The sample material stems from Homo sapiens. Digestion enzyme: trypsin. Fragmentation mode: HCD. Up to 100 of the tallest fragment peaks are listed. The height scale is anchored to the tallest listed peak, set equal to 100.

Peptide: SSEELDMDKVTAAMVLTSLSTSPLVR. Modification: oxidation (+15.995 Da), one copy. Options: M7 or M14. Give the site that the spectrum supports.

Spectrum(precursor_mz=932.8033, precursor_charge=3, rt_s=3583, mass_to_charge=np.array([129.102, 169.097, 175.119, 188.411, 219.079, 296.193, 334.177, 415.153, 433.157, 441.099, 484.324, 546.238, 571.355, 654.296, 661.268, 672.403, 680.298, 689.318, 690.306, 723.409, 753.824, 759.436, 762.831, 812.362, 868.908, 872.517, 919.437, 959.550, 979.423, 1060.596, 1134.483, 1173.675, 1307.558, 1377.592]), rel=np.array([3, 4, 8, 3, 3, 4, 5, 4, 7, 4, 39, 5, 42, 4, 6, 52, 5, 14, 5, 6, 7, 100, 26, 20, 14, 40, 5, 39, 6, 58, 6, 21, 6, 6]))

Localized to M14: SSEELDMDKVTAAM(+15.99)VLTSLSTSPLVR. b13++ at 689.318 and b10 at 1134.483 can be matched with the modification on M14, but not with it on M7.

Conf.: 99%
Annotation: y1 (175.12), y4 (484.32), y5 (571.36), y6 (672.40), y7 (759.44), y8 (872.52), y9 (959.55), y10 (1060.60), y11 (1173.68), b4 (433.16), b5 (546.24), b6 (661.27), b10 (1134.48), b13++ (689.32), b14++ (762.83), b15++ (812.36), b16++ (868.91), b17++ (919.44), b13-H2O++ (680.30), b14-H2O++ (753.82), internal AM(+15.99) (219.08)